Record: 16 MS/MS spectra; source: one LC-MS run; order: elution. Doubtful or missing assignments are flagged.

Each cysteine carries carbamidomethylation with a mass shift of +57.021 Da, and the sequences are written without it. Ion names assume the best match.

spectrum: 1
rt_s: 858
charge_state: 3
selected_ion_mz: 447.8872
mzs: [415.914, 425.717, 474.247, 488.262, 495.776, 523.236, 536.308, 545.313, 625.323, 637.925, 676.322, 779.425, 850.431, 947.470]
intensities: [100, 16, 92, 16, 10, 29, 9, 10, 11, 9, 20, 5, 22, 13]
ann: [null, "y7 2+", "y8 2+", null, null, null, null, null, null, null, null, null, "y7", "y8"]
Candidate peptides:
1. [Acetyl]-SHQPLSCLTEK (low, 60%)

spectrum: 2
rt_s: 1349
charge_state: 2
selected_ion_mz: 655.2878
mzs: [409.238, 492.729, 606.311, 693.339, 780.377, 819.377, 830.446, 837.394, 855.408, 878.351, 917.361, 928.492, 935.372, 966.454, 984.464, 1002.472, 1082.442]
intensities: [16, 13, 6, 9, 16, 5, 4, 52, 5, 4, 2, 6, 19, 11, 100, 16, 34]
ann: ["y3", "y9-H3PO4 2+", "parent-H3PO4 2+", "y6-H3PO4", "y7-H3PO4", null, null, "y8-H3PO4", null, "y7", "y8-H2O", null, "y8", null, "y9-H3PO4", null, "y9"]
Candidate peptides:
1. NIFGSSQS[Phospho]PHR (high, 90%)
2. NIFGSS[Phospho]QSPHR (very low, 5%)
Theoretical neutral mass: 1308.5612 Da
Error: -0.1 ppm

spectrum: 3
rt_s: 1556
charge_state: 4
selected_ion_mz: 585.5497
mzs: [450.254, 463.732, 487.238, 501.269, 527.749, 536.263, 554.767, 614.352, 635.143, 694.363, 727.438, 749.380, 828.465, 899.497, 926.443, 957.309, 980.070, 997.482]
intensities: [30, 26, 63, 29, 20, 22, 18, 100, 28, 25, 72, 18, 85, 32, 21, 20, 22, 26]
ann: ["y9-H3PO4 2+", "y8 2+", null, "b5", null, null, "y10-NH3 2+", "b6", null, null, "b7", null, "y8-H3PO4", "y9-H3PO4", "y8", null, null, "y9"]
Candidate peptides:
1. KTAAELLQSQGSQAGGS[Phospho]QTLKR (very low, 35%)
2. KTAAELLQSQGSQAGGSQT[Phospho]LKR (very low, 25%)

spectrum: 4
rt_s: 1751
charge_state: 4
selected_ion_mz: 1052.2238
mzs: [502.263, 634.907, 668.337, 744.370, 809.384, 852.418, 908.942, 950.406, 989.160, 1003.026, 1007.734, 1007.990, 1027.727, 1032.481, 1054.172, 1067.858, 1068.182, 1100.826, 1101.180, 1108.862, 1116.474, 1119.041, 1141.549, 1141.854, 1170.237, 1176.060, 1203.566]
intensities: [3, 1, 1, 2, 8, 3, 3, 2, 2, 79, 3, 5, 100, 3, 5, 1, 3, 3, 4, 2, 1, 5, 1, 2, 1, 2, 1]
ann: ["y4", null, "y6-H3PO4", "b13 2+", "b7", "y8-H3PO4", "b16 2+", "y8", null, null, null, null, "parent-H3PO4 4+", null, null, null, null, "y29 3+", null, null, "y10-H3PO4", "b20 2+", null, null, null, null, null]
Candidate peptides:
1. SPRPQQDPARPQEPTMPPPETPSEGRQPS[Phospho]PSPS[Phospho]PTER (low, 45%)
2. SPRPQQDPARPQEPTMPPPETPSEGRQPS[Phospho]PS[Phospho]PSPTER (very low, 20%)
3. SPRPQQDPARPQEPTMPPPET[Phospho]PSEGRQPSPSPS[Phospho]PTER (very low, 10%)

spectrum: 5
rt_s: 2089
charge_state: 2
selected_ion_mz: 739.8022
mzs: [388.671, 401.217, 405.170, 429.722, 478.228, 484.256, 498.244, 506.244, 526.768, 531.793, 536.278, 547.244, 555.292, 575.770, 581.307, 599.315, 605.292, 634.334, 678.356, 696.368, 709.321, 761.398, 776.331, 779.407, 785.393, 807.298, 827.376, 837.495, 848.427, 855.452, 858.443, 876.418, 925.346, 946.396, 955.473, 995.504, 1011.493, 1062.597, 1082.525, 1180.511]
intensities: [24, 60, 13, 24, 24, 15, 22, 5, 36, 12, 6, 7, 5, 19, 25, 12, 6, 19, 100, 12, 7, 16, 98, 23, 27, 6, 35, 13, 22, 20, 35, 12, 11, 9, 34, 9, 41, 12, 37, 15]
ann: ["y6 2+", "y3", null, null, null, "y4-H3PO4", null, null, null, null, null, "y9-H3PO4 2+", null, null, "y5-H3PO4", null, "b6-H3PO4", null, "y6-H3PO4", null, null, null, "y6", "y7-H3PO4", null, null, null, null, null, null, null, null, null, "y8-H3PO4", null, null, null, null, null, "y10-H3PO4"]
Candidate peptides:
1. VTSFS[Phospho]TPPT[Phospho]PER (moderate, 70%)
2. VTS[Phospho]FSTPPT[Phospho]PER (very low, 20%)

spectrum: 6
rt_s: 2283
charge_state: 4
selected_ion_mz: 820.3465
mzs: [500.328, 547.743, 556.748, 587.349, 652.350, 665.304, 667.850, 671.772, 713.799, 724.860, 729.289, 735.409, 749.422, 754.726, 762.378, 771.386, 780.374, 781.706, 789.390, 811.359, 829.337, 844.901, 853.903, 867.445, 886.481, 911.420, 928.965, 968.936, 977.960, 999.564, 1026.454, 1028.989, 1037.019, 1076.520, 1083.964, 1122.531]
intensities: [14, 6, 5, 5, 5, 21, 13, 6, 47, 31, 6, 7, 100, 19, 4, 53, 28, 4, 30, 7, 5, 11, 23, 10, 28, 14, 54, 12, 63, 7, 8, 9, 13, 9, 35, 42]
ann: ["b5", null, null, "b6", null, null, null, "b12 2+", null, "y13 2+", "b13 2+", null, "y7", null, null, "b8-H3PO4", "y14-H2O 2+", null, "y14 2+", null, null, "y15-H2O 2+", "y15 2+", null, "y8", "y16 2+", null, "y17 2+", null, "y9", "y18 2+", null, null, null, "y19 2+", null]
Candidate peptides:
1. KKSGVSS[Phospho]DNEDDDDEEDGNYLHPSLFASK (low, 50%)
2. KKSGVS[Phospho]SDNEDDDDEEDGNYLHPSLFASK (very low, 25%)
3. KKS[Phospho]GVSSDNEDDDDEEDGNYLHPSLFASK (very low, 10%)

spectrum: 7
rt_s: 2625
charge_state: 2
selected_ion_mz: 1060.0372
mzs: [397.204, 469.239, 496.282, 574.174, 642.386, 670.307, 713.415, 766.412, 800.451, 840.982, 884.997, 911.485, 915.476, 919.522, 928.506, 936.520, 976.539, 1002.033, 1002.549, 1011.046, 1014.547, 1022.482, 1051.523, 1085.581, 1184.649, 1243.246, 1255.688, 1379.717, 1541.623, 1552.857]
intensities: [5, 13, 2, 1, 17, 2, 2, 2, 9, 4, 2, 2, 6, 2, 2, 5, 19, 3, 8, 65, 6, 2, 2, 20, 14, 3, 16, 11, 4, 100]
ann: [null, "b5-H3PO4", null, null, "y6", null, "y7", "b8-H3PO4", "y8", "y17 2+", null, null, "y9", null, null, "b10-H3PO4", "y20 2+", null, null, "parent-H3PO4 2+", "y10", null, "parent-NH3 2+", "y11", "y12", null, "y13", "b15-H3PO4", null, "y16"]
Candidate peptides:
1. S[Phospho]PSSKPSLAVAVDSAPEVAVK (very high, 98%)
Theoretical neutral mass: 2118.0610 Da
Error: -0.5 ppm
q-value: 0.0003

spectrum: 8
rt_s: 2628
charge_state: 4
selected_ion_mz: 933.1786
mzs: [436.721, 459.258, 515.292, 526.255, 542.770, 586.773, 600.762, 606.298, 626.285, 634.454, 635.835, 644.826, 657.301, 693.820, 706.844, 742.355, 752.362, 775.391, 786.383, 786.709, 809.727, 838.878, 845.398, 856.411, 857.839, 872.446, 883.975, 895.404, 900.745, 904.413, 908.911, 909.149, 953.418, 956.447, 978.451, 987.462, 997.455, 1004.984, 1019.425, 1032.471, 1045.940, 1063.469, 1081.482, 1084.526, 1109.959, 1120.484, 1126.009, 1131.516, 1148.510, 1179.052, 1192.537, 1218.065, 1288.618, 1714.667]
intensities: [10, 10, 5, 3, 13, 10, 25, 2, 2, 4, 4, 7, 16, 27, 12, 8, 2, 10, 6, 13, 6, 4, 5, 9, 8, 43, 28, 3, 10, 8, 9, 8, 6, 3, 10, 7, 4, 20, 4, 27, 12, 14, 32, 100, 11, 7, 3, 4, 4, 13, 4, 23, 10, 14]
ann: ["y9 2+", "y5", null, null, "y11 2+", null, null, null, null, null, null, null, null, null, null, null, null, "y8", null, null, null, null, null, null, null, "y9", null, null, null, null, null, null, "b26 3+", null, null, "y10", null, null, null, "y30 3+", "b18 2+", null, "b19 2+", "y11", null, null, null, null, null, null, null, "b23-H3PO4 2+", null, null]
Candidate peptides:
1. KYTLENKEEGSLS[Phospho]DTEADAVSGQLPDPTTNPSAGK (very low, 30%)
2. KYTLENKEEGS[Phospho]LSDTEADAVSGQLPDPTTNPSAGK (very low, 25%)
3. KYTLENKEEGSLSDT[Phospho]EADAVSGQLPDPTTNPSAGK (very low, 15%)
4. KYT[Phospho]LENKEEGSLSDTEADAVSGQLPDPTTNPSAGK (very low, 10%)

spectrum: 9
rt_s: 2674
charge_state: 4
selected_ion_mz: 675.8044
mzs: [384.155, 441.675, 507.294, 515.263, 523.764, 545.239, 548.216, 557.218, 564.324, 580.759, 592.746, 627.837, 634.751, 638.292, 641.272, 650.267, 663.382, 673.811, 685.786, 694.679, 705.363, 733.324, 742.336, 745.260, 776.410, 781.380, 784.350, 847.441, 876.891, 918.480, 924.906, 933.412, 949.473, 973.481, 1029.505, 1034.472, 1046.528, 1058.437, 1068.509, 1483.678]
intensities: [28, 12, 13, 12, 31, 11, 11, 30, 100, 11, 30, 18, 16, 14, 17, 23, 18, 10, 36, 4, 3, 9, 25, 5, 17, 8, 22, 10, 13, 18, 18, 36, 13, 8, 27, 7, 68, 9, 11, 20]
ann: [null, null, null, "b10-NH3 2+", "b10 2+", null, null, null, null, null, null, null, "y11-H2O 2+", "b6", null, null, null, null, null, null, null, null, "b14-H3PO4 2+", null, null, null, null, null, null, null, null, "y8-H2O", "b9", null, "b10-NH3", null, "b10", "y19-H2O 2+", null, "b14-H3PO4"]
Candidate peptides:
1. SADHRATLPPAHCS[Phospho]PAAKPPAT[Phospho]MR (low, 55%)

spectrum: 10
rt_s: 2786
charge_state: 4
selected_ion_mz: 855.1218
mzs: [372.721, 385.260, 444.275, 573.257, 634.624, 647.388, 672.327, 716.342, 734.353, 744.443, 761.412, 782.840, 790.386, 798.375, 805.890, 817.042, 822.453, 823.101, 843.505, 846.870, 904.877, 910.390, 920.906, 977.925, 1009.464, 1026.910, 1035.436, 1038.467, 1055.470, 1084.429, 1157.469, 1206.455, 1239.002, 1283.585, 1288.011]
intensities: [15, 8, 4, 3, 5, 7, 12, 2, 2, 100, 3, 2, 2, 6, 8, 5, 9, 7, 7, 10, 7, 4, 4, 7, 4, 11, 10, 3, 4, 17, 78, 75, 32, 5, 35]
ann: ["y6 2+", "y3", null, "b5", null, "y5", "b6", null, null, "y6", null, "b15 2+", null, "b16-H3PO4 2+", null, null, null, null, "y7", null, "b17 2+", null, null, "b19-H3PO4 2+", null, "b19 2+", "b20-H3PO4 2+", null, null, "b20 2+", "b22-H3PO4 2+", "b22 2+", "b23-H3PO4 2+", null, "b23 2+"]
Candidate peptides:
1. ARTDEVPAGGSRS[Phospho]EAEDEDDEDYVPYVPLR (low, 50%)
2. ARTDEVPAGGS[Phospho]RSEAEDEDDEDYVPYVPLR (low, 40%)

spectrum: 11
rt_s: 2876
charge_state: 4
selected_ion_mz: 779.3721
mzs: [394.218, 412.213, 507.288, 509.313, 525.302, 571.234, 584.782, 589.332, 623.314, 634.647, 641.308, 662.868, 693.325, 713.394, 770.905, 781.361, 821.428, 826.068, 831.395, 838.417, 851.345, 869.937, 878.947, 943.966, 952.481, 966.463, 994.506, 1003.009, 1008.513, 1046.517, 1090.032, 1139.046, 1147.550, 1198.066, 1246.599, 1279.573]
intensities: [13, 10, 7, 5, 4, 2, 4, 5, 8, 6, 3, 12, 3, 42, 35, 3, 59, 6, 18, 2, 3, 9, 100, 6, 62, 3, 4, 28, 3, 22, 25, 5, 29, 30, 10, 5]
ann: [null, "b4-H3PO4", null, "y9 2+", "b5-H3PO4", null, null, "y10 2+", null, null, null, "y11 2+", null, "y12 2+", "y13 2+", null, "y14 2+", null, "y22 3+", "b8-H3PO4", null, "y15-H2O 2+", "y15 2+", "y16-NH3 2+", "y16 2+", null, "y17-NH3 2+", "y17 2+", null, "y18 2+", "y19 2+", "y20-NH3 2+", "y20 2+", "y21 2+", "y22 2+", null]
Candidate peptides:
1. SLQT[Phospho]LPTDSSTFDTDTFCPPRPKPVAR (low, 55%)
2. S[Phospho]LQTLPTDSSTFDTDTFCPPRPKPVAR (low, 45%)

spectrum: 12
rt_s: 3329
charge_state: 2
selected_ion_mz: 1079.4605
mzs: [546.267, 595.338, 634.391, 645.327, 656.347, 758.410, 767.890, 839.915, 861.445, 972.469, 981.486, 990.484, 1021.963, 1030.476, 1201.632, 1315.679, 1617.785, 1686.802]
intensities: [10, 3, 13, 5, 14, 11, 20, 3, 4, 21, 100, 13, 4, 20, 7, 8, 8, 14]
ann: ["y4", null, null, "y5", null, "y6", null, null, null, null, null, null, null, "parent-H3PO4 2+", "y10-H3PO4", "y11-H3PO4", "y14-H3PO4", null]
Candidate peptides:
1. KFS[Phospho]AACNFS[Phospho]NILVNQER (high, 90%)
Theoretical neutral mass: 2156.9116 Da
Error: -2.4 ppm
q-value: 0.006

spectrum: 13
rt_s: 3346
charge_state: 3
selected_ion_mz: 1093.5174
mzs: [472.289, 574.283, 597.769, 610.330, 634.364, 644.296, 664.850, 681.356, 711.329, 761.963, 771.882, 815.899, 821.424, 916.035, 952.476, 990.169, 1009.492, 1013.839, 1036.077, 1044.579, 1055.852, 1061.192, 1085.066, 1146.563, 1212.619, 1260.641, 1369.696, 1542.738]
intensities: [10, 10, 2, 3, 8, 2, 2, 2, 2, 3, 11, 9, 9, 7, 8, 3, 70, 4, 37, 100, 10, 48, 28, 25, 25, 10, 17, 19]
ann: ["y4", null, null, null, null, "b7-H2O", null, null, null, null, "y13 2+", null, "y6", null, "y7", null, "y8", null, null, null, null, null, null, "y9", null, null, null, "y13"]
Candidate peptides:
1. SGSTESLNPRPQTTIS[Phospho]PADLHGMWYPTVR (very low, 25%)
2. S[Phospho]GSTESLNPRPQTTISPADLHGMWYPTVR (very low, 10%)
3. SGSTES[Phospho]LNPRPQTTISPADLHGMWYPTVR (very low, 5%)

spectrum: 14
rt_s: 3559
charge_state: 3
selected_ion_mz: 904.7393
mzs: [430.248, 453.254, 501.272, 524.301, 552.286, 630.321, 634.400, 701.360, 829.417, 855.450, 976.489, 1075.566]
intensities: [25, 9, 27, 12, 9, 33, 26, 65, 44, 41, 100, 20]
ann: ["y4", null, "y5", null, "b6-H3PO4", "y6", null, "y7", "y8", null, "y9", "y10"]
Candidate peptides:
1. S[Phospho]NSAPLIHGLSDTS[Phospho]PVFQAEAPSAR (very low, 25%)
2. SNS[Phospho]APLIHGLSDTS[Phospho]PVFQAEAPSAR (very low, 20%)
3. SNSAPLIHGLSDT[Phospho]S[Phospho]PVFQAEAPSAR (very low, 10%)
4. SNSAPLIHGLS[Phospho]DTS[Phospho]PVFQAEAPSAR (very low, 10%)

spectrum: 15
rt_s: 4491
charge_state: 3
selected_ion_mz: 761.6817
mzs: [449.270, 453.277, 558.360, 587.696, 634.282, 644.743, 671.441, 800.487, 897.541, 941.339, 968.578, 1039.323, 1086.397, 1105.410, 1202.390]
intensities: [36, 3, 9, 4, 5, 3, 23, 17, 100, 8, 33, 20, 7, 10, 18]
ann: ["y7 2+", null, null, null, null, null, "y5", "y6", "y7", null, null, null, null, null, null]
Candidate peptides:
1. SM[Oxidation]SYYETVLDT[Phospho]PEIQRVR (very low, 20%)
2. S[Phospho]M[Oxidation]SYYETVLDTPEIQRVR (very low, 15%)
3. SM[Oxidation]S[Phospho]YYETVLDTPEIQRVR (very low, 10%)

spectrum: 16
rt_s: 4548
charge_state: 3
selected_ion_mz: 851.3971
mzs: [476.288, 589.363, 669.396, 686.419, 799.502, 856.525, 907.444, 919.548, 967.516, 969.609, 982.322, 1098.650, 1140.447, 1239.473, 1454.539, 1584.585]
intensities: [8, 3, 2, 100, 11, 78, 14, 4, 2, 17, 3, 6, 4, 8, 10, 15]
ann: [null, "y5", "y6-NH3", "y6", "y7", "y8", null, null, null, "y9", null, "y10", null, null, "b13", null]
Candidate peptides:
1. VFPEPTES[Phospho]GDEGEELGLPLLSTR (low, 55%)
2. VFPEPT[Phospho]ESGDEGEELGLPLLSTR (very low, 35%)

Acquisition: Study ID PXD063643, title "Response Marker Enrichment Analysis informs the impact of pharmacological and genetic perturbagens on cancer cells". Organism of origin: Homo sapiens. Experimental condition: strain: HL-60; material: acute myeloid leukaemia cell line cells; health: acute myeloid leukaemia; extract: phosphopeptide enrichment (TiO2). Digested with trypsin. Acquired on Q Exactive.